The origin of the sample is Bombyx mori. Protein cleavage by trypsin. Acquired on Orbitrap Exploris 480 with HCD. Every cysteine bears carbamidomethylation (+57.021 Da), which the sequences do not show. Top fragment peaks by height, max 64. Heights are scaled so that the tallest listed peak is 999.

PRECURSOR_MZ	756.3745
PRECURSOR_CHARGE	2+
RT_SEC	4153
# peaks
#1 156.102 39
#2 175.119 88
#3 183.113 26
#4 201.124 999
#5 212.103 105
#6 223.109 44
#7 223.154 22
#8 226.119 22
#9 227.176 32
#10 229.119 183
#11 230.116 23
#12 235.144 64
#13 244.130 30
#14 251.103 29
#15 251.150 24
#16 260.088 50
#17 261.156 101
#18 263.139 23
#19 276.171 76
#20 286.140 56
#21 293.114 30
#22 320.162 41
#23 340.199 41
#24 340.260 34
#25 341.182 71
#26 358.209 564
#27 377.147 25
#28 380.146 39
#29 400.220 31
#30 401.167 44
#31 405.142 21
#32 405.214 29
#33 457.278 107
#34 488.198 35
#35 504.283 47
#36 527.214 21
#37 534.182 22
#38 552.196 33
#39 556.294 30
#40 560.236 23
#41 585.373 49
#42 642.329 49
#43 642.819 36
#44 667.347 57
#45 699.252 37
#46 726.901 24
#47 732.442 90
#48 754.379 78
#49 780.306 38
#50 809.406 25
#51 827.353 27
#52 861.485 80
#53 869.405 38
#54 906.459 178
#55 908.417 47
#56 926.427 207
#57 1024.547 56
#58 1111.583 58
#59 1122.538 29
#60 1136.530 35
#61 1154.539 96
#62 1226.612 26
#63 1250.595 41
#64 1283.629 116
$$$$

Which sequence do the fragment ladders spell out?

With a charge of 2+, the precursor at m/z 756.3745 amounts to 1510.734 Da as a neutral molecule.

y ions, from the C-terminus, starting at water plus a proton (19.018):
y2 261.156: +242.138 = a gap, perhaps E + L/I, or K + N
y3 358.209: +97.053 = P
y4 457.278: +99.069 = V
y5 585.373: +128.095 = K
y6 732.442: +147.069 = F
y7 861.485: +129.043 = E
y8 1024.547: +163.062 = Y
y9 1111.583: +87.036 = S
y10 1226.612: +115.029 = D
y11 1283.629: +57.017 = G
Mass difference, last y ion to MH+: 228.11 = a gap, perhaps D + L/I, or E + V, or M + P

For the b series, read from the N-terminus and start from a proton (1.007):
b2 229.119: +228.112 = a gap, perhaps D + L/I, or E + V, or M + P
b3 286.140: +57.021 = G
b4 401.167: +115.027 = D
b5 488.198: +87.031 = S
b7 780.306: +292.108 = a gap, perhaps E + Y
b 1154.539: +374.233 = a gap, left open
MH+ minus water minus the last b ion: 339.19 = a gap, left open

Combined: (228.112 Da)GDSYEFKVP(242.138 Da). These steps give only the mass of each gap.

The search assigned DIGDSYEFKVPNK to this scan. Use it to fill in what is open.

228.112 = DI (calculated 228.111)
242.138 = NK (calculated 242.138)
Peptide mass: 1510.730 Da (calculated).

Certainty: 0.99
Ion assignments:
ion	m/z
y2	261.156
y3	358.209
y4	457.278
y5	585.373
y6	732.442
y7	861.485
y8	1024.547
y9	1111.583
y9++	556.294
y10	1226.612
y11	1283.629
b2	229.119
b3	286.140
b4	401.167
b5	488.198
b7	780.306
b10	1154.539
y2-NH3	244.130
y3-H2O	340.199
y3-NH3	341.182
b10-H2O	1136.530
a2	201.124
internal PN	212.103
internal SY-CO	223.109
internal SY	251.103
internal GDS	260.088
internal FK	276.171
internal YE	293.114
internal SYE	380.146
internal EFK	405.214
internal EFKV	504.283
internal SYEF	527.214
Likely interfering peptide: VYGASEPPSYDLSK (2+), giving b2 263.139, b3 320.162, y7 809.406, y8 906.459, y10 1122.538, y12 1250.595